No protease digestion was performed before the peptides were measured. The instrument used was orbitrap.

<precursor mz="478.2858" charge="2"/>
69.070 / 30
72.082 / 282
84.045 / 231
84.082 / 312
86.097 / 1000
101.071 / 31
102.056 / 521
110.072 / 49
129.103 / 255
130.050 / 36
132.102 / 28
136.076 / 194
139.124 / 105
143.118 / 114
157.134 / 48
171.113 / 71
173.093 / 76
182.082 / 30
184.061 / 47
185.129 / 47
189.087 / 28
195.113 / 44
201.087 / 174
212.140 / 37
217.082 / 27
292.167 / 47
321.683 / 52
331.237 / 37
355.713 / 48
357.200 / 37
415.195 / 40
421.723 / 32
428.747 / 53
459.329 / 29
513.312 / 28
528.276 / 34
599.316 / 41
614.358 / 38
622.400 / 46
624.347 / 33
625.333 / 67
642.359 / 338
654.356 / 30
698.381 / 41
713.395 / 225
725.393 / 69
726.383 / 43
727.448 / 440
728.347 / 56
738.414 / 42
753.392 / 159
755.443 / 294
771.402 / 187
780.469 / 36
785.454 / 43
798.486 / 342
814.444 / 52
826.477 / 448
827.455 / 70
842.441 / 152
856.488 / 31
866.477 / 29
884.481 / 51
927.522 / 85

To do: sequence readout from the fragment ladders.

The precursor at m/z 478.2858, charge 2+, has a neutral mass of 954.557 Da.

y-ion ladder, read starting at the C-terminus, from H2O plus a proton (19.018):
y1 132.102: +113.084 = L/I
y3 331.237: +199.135 = tentatively A + K, order unknown
y4 459.329: +128.092 = K
y5 622.400: +163.071 = Y
y6 785.454: +163.054 = Y
y7 856.488: +71.034 = A
The gap from the last y ion to the whole peptide (MH+) is 99.08, which corresponds to V

b ions: N-terminus first, starting mass one proton (1.007):
b2 171.113: +170.106 = tentatively A + V, or G + L/I, order unknown
b? 625.333: +454.220 = a gap that this step does not resolve
Mass difference, last b ion to MH+ minus H2O: 312.22 = tentatively R + R

Combined: VAYYK[199.135]L. These steps give only the mass of each gap. L is written for L/I.

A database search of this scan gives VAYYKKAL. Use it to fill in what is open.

199.135 = KA (calculated 199.132)
Its calculated mass is 954.554 Da, and the precursor gives 954.557.

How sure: 0.99
Marked peaks: 86.10 -> imm. L/I; 84.08 -> imm. K-17; 72.08 -> imm. V; 136.08 -> imm. Y; 143.12 -> a2; 171.11 -> b2; 625.33 -> b5; 428.75 -> y7^2; 185.13 -> y2-18; 622.40 -> y5; 785.45 -> y6; 331.24 -> y3; 856.49 -> y7; 459.33 -> y4; 132.10 -> y1